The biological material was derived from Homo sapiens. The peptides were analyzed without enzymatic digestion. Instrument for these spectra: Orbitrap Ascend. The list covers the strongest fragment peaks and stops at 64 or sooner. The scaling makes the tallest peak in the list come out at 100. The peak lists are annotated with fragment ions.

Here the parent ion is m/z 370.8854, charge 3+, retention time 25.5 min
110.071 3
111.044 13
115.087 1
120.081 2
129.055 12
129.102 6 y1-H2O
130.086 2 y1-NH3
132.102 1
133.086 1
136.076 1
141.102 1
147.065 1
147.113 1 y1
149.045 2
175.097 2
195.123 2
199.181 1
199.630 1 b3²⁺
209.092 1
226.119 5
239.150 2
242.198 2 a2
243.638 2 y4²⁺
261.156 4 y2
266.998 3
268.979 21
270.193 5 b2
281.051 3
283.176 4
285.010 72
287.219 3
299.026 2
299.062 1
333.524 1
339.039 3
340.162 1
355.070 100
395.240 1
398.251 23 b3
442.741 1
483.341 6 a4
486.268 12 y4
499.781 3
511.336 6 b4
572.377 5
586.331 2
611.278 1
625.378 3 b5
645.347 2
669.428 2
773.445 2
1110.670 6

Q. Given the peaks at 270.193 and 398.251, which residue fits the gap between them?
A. gap=128.058; residue=glutamine (Q); residue mass=128.059

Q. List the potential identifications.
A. RIQINPQNK, probability 99%

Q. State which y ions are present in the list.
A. y1, y2 and y4.